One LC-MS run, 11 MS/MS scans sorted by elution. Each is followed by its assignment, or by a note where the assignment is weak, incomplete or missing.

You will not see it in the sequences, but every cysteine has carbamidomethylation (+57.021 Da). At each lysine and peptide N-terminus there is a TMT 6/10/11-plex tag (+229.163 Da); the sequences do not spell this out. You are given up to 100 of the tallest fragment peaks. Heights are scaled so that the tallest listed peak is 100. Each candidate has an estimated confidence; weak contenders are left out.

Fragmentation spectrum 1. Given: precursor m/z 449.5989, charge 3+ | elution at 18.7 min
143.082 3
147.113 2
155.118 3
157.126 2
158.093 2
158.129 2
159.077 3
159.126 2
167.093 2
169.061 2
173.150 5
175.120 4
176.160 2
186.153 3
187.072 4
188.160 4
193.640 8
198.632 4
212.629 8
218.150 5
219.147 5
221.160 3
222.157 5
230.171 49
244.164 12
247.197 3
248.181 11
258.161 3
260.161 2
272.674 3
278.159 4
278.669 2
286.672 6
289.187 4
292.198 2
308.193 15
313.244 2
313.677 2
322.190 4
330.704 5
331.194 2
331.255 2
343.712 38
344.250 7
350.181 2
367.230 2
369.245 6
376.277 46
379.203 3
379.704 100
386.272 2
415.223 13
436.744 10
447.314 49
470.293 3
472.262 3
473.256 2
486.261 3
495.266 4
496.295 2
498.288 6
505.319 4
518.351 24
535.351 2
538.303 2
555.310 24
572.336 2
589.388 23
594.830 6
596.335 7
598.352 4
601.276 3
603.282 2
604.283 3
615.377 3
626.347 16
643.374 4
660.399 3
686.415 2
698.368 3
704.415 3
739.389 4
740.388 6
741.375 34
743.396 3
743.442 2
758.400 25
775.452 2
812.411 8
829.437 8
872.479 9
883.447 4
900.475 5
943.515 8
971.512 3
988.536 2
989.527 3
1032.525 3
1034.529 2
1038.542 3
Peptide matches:
  REGADAAAK - 99%
Formula: C51[13C]8H101N15[15N]2O18
Theoretical neutral mass: 1345.7720 Da
Cleavages seen: 8 of 8
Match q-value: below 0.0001
Ions assigned: 379.704: b5++, 230.171: whole tag, 447.314: y2, 376.277: y1, 741.375: b5-NH3, 758.400: b5, 518.351: y3, 555.310: b3-NH3, 589.388: y4, 626.347: b4-NH3, 415.223: b6++, 872.479: a7, 943.515: a8, 812.411: b6-NH3, 829.437: b6, 193.640: b1++, 740.388: b5-H2O, 286.672: b3++, 498.288: b2-NH3, 900.475: b7, 278.159: b3-NH3++, 322.190: b4++, 883.447: b7-NH3, 643.374: b4, 187.072: internal EG, 258.161: b2++, 704.415: y5, 472.262: y8-H2O++, 615.377: a4, 971.512: b8, 143.082: internal AA, 159.077: internal EG-CO, 486.261: b8++, 386.272: b1, 169.061: internal EG-H2O, 313.677: b4-NH3++, 572.336: b3, 775.452: y6

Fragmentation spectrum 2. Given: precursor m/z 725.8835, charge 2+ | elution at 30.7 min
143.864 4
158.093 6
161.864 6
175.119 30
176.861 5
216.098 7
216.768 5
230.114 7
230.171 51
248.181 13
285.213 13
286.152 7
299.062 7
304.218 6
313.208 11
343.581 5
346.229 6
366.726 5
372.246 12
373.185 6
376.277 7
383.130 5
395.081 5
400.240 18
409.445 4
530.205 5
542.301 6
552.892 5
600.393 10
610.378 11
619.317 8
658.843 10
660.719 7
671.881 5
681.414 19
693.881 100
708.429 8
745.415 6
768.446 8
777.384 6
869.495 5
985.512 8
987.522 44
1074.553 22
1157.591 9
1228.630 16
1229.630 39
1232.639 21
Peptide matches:
  M(ox)SPLASTQSQR - 99%
Formula: C56[13C]4H104N17[15N]O21S
Theoretical neutral mass: 1449.7449 Da
Cleavages seen: 6 of 10
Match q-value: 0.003
Ions assigned: 693.881: precursor-CH4SO++, 230.171: whole tag, 987.522: y9, 175.119: y1, 1074.553: y10, 681.414: b5-CH4SO, 400.240: b2-CH4SO, 610.378: b4-CH4SO, 768.446: b6-CH4SO, 619.317: y5, 286.152: y2-NH3, 745.415: b5, 158.093: y1-NH3, 777.384: y7, 373.185: y3-NH3, 869.495: b7-CH4SO

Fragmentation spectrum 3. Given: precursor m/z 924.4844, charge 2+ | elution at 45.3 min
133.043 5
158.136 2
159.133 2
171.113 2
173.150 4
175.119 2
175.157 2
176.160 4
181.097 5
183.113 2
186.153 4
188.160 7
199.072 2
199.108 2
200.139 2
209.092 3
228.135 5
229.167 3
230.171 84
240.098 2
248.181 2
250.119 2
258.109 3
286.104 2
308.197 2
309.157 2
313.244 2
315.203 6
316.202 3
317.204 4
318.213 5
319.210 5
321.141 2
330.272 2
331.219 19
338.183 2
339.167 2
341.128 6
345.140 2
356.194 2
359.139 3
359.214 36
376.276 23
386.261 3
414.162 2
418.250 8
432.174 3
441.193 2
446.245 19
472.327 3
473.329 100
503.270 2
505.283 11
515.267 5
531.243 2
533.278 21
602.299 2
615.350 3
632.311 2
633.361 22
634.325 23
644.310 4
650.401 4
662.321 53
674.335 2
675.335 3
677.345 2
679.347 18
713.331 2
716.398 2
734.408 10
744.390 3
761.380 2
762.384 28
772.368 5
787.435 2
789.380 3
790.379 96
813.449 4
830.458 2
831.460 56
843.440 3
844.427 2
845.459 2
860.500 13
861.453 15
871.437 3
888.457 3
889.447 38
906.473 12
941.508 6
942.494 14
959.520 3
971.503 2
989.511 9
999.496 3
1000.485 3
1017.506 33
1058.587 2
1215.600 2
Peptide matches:
  ESSEQVQPTCPK - 99%
Formula: C72[13C]8H132N18[15N]2O27S
Theoretical neutral mass: 1846.9501 Da
Cleavages seen: 11 of 11
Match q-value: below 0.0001
Ions assigned: 473.329: y2, 790.379: b5, 230.171: whole tag, 831.460: y5, 662.321: b4, 889.447: b6, 359.214: b1, 1017.506: b7, 762.384: a5, 634.325: a4, 376.276: y1, 633.361: y3, 533.278: b3, 446.245: b2, 331.219: a1, 861.453: a6, 942.494: y6-NH3, 505.283: a3, 734.408: y4, 989.511: a7, 418.250: a2, 341.128: internal PTC-H2O, 941.508: y6-H2O, 133.043: imm(C(cam)), 515.267: b3-H2O, 181.097: internal PT-H2O, 228.135: internal QV, 772.368: b5-H2O, 813.449: y5-H2O, 644.310: b4-H2O, 959.520: y6, 871.437: b6-H2O, 1000.485: b7-NH3, 615.350: y3-H2O, 999.496: b7-H2O, 432.174: internal SSEQ, 359.139: internal PTC, 258.109: internal EQ, 171.113: internal PT-CO, 199.108: internal PT, 356.194: internal QVQ, 716.398: y4-H2O, 240.098: internal EQ-H2O, 345.140: internal SEQ, 200.139: internal QV-CO, 1058.587: y7, 1215.600: b9

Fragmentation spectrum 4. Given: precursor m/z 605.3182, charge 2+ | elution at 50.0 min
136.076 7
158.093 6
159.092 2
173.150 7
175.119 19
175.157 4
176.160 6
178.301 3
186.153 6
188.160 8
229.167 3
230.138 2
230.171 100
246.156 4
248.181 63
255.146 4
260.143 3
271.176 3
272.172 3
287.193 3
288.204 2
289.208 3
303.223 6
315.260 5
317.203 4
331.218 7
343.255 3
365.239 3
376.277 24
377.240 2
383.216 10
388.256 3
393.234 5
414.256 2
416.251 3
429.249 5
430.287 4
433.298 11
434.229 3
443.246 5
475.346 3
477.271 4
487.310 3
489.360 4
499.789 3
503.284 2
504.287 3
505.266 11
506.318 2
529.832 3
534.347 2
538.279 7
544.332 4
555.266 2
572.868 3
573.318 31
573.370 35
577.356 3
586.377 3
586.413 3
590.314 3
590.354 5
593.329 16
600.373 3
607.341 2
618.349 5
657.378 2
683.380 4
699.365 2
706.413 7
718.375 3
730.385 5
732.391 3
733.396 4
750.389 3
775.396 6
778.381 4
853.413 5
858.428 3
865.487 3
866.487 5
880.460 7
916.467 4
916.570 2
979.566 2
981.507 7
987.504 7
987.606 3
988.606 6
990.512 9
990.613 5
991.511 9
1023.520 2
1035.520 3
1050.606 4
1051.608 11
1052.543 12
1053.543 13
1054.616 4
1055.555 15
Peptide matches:
  WSSQGM(ox)LR - 90%
Formula: C49[13C]4H85N14[15N]O15S
Theoretical neutral mass: 1208.6175 Da
Cleavages seen: 7 of 7
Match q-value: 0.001
Ions assigned: 230.171: whole tag, 573.318: precursor-CH4SO++, 175.119: y1, 775.396: b5, 158.093: y1-NH3, 730.385: y7-CH4SO, 590.314: b3, 416.251: b1, 858.428: b6-CH4SO, 271.176: y2-NH3, 1035.520: b7, 718.375: b4, 388.256: a1, 288.204: y2, 159.092: imm(W), 503.284: b2

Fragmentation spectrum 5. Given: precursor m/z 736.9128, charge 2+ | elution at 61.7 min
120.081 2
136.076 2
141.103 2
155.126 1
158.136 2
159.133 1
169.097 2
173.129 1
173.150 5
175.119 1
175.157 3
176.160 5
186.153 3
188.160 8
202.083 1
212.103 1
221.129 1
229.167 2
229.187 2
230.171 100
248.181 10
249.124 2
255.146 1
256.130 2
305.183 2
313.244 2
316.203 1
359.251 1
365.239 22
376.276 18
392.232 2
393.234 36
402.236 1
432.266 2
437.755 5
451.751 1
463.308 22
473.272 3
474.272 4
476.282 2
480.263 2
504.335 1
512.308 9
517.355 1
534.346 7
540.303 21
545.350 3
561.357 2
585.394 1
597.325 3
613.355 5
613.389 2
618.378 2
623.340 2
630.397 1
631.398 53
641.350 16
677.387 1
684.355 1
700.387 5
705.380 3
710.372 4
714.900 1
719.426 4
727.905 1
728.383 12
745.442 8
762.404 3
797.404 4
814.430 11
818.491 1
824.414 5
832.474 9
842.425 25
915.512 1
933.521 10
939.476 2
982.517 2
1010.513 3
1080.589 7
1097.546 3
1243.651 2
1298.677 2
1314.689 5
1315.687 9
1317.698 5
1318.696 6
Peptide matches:
  YFTSNPASK - 99%
Formula: C62[13C]8H107N13[15N]2O19
Theoretical neutral mass: 1471.8077 Da
Cleavages seen: 8 of 8
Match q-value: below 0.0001
Ions assigned: 230.171: whole tag, 631.398: y4, 393.234: b1, 842.425: b5, 365.239: a1, 463.308: y2, 540.303: b2, 376.276: y1, 641.350: b3, 728.383: b4, 814.430: a5, 933.521: y7, 512.308: a2, 832.474: y6, 745.442: y5, 1080.589: y8, 534.346: y3, 824.414: b5-H2O, 700.387: a4, 613.355: a3, 710.372: b4-H2O, 1010.513: b7, 1097.546: b8, 623.340: b3-H2O, 141.103: internal PA-CO, 120.081: imm(F), 249.124: internal FT, 939.476: b6, 136.076: imm(Y), 613.389: y4-H2O, 169.097: internal PA, 982.517: a7, 256.130: internal PAS, 202.083: internal SN, 212.103: internal NP, 727.905: precursor-H2O++, 316.203: y4++, 221.129: internal FT-CO, 359.251: y1-NH3, 915.512: y7-H2O

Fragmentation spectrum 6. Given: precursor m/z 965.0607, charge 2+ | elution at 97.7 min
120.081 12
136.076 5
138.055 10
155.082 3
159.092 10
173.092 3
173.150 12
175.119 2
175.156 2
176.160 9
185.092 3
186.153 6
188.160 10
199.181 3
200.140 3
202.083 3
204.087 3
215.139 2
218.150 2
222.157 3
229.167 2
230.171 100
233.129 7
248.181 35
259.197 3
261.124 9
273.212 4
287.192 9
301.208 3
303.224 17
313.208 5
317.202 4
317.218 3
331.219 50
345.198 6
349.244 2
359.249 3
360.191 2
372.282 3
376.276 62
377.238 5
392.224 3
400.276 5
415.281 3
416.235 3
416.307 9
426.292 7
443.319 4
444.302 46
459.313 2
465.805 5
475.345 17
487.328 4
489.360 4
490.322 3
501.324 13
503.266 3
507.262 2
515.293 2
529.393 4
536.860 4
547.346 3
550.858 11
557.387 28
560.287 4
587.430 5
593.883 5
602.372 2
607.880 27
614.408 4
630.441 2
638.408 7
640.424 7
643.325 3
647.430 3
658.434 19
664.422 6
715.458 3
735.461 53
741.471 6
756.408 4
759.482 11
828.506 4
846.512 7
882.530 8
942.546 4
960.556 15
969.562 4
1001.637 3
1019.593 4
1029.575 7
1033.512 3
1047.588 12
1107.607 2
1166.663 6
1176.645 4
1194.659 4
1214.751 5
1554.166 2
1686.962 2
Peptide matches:
  TILTTSNSFPYVK - 99%
Formula: C84[13C]8H147N17[15N]2O25
Theoretical neutral mass: 1928.1025 Da
Cleavages seen: 12 of 12
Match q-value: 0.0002
Ions assigned: 230.171: whole tag, 376.276: y1, 735.461: y4, 331.219: b1, 444.302: b2, 557.387: b3, 658.434: b4, 475.345: y2, 303.224: a1, 960.556: b7, 1047.588: b8, 120.081: imm(F), 759.482: b5, 416.307: a2, 261.124: internal PY, 882.530: y5, 1029.575: b8-H2O, 426.292: b2-H2O, 233.129: internal PY-CO, 640.424: b4-H2O, 638.408: y3, 846.512: b6, 741.471: b5-H2O, 1166.663: a9, 136.076: imm(Y), 529.393: a3, 942.546: b7-H2O, 828.506: b6-H2O, 1019.593: a8, 969.562: y6, 1194.659: b9, 1176.645: b9-H2O, 202.083: internal SN, 359.249: y1-NH3, 630.441: a4, 215.139: internal LT, 360.191: internal PYV, 507.262: internal FPYV

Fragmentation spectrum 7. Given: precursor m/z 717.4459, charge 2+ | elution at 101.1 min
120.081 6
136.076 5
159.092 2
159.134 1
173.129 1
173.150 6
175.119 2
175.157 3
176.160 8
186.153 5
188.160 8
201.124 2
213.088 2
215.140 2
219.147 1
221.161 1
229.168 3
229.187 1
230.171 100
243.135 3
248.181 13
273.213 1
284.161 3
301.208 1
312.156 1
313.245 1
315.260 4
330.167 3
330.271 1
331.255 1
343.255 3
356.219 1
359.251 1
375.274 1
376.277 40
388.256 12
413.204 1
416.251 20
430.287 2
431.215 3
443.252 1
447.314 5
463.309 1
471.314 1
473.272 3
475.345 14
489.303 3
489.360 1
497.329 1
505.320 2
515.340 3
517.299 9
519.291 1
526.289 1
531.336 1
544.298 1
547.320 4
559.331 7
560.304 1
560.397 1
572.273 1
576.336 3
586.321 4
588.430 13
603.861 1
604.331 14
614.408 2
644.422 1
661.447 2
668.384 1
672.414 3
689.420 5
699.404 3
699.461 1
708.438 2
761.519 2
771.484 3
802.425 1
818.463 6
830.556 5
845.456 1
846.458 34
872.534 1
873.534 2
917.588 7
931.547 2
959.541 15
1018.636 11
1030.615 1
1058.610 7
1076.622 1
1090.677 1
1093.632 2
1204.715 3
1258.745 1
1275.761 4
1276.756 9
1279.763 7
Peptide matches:
  WTSLELVK - 99%
Formula: C62[13C]8H114N12[15N]2O17
Theoretical neutral mass: 1432.8695 Da
Cleavages seen: 6 of 7
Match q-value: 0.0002
Ions assigned: 230.171: whole tag, 376.277: y1, 846.458: b5, 416.251: b1, 959.541: b6, 604.331: b3, 475.345: y2, 588.430: y3, 388.256: a1, 1018.636: y7, 517.299: b2, 917.588: y6, 1058.610: b7, 818.463: a5, 830.556: y5, 586.321: b3-H2O, 489.303: a2, 431.215: internal TSLE, 330.167: internal SLE, 576.336: a3, 699.404: b4-H2O, 243.135: internal LE, 159.092: imm(W), 201.124: internal SL, 931.547: a6, 708.438: precursor-H2O++, 215.140: internal LE-CO, 443.252: internal SLEL, 699.461: y4-H2O, 312.156: internal SLE-H2O, 356.219: internal LEL, 1030.615: a7, 359.251: y1-NH3, 173.129: internal SL-CO
Probably mixed in: LSEIVTLAK (2+, m/z 716.47): 430.287: b2, 447.314: y2, 559.331: b3, 560.397: y3, 661.447: y4, 672.414: b4, 771.484: b5, 872.534: b6

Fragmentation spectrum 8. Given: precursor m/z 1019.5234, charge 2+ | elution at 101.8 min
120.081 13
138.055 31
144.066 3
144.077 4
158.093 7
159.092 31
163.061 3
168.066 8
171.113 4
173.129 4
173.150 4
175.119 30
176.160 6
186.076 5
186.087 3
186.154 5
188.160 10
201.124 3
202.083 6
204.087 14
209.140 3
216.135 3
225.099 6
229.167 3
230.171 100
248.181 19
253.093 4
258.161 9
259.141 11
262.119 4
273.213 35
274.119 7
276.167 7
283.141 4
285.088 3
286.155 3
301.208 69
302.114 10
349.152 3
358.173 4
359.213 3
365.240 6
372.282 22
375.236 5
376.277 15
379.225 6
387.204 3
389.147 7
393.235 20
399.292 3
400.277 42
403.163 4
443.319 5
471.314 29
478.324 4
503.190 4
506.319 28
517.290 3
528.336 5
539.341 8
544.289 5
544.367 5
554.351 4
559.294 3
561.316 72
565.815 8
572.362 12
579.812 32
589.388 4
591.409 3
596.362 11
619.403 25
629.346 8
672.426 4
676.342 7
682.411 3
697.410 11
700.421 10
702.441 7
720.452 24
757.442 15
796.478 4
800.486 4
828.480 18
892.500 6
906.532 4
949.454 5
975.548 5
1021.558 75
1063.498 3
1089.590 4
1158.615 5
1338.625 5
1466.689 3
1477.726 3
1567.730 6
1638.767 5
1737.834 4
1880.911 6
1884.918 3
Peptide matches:
  AVATQGAFNSWDWVTR - 99%
Formula: C90[13C]4H137N24[15N]O26
Theoretical neutral mass: 2037.0271 Da
Cleavages seen: 14 of 15
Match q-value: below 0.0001
Ions assigned: 230.171: whole tag, 561.316: y4, 301.208: b1, 400.277: b2, 273.213: a1, 159.092: imm(W), 175.119: y1, 471.314: b3, 372.282: a2, 828.480: b7, 757.442: b6, 120.081: imm(F), 572.362: b4, 259.141: y2-NH3, 700.421: b5, 302.114: internal WD, 258.161: internal WV-CO, 276.167: y2, 158.093: y1-NH3, 274.119: internal SW, 676.342: y5, 389.147: internal SWD, 1567.730: y13, 202.083: internal NS, 1158.615: b10-H2O, 975.548: b8, 1338.625: y11, 949.454: y7, 375.236: y3, 544.289: y4-NH3, 544.367: a4, 1638.767: y14, 443.319: a3, 800.486: a7, 262.119: internal FN, 672.426: a5, 554.351: b4-H2O, 503.190: internal NSWD, 173.129: internal VT-CO, 1089.590: b9, 171.113: internal VA, 358.173: internal ATQG, 1737.834: y15, 286.155: internal WV, 1477.726: b12, 1063.498: y8, 1466.689: y12, 349.152: internal FNS, 186.087: internal QG, 201.124: internal VT, 682.411: b5-H2O, 387.204: internal WVT

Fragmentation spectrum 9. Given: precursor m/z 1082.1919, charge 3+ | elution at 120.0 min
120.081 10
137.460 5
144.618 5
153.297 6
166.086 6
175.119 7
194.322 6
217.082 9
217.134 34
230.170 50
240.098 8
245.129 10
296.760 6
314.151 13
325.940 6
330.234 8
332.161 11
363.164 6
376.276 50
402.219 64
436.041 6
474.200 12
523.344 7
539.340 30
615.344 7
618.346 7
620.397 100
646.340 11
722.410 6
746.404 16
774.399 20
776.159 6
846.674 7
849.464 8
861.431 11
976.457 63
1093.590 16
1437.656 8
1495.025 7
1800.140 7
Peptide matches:
  GDPFQSDPFSEQQTAATDPFGGDPFK - 90%
Formula: C140[13C]8H212N32[15N]2O48
Theoretical neutral mass: 3243.5402 Da
Cleavages seen: 10 of 25
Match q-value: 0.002
Ions assigned: 620.397: y3, 402.219: b2, 976.457: b7, 376.276: y1, 230.170: whole tag, 217.134: internal PF-CO, 774.399: b5, 1093.590: y8, 746.404: a5, 314.151: internal PFS-H2O, 474.200: internal PFGGD, 861.431: b6, 646.340: b4, 332.161: internal PFS, 120.081: imm(F), 245.129: internal PF, 217.082: internal SE, 849.464: y6, 618.346: a4, 523.344: y2, 363.164: internal FQS

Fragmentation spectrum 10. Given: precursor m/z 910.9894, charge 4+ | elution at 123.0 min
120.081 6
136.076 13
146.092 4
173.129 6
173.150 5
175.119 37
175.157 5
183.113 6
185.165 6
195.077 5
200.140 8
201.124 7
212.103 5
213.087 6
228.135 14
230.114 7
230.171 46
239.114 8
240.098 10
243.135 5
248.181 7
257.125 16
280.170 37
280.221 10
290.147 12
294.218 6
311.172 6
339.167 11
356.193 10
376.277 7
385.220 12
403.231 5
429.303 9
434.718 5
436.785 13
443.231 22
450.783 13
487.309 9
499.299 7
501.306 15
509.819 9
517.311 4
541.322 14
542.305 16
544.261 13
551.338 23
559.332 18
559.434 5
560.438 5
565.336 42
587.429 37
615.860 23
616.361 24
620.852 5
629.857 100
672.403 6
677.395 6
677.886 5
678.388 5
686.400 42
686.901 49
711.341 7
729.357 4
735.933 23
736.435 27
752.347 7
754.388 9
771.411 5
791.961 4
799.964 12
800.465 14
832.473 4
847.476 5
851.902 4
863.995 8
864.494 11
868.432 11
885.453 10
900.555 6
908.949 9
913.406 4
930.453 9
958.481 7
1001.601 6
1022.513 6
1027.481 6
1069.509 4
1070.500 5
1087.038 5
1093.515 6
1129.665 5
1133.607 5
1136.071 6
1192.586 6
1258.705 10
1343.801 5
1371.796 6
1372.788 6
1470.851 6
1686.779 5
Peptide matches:
  KPSETQELVQQVLSLATQDSDNPDLRDR - 99%
Formula: C148[13C]8H260N42[15N]2O55
Theoretical neutral mass: 3639.9110 Da
Cleavages seen: 16 of 27
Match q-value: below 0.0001
Ions assigned: 629.857: b7++, 686.901: b8++ isotope, 230.171: whole tag, 565.336: b6++, 686.400: b8++, 280.170: y4++, 175.119: y1, 587.429: b1, 736.435: b9++ isotope, 735.933: b9++, 443.231: y7++, 559.332: y4, 257.125: internal QQ, 542.305: y4-NH3, 501.306: b5++, 800.465: b10++ isotope, 228.135: internal VQ, 541.322: y4-H2O, 450.783: b4++, 544.261: y9++, 290.147: y2, 799.964: b10++, 385.220: internal DLR, 868.432: y7-NH3, 864.494: b11++ isotope, 1258.705: b7, 885.453: y7, 356.193: internal VQQ, 754.388: y6-NH3, 863.995: b11++, 200.140: internal VQ-CO, 201.124: internal LS, 230.114: internal TQ, 1372.788: b8 isotope, 1470.851: b9, 900.555: b4, 1001.601: b5, 183.113: internal LS-H2O, 173.129: internal LS-CO, 294.218: b1++, 677.395: b8-H2O++, 213.087: internal PD, 1371.796: b8, 1343.801: a8, 559.434: a1, 1129.665: b6, 620.852: b7-H2O++, 434.718: y7-NH3++, 212.103: internal NP, 678.388: b8-NH3++ isotope, 677.886: b8-NH3++, 243.135: internal EL, 771.411: y6, 1069.509: y9-H2O, 851.902: y15++

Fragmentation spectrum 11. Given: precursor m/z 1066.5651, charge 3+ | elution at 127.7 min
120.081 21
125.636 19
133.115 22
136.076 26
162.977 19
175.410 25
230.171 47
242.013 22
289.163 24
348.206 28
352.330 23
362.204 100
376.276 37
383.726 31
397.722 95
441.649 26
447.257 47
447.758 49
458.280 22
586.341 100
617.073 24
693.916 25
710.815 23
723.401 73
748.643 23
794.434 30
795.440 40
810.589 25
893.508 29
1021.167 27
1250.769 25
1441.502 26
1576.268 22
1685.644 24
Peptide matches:
  DIQHAVVNLDNSVVDLETLQALYENR - 60%
  anything else - 40%
Ions assigned: 586.341: b3, 362.204: b4++, 397.722: b5++, 723.401: b4, 447.758: b6++ isotope, 230.171: whole tag, 447.257: b6++, 794.434: b5, 893.508: b6, 136.076: imm(Y), 289.163: y2, 458.280: b2

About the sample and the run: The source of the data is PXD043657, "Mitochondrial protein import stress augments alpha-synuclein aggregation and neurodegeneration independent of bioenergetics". organism=Mus musculus. Peptides were generated by digestion with trypsin. The peptides were measured on Orbitrap Fusion Lumos.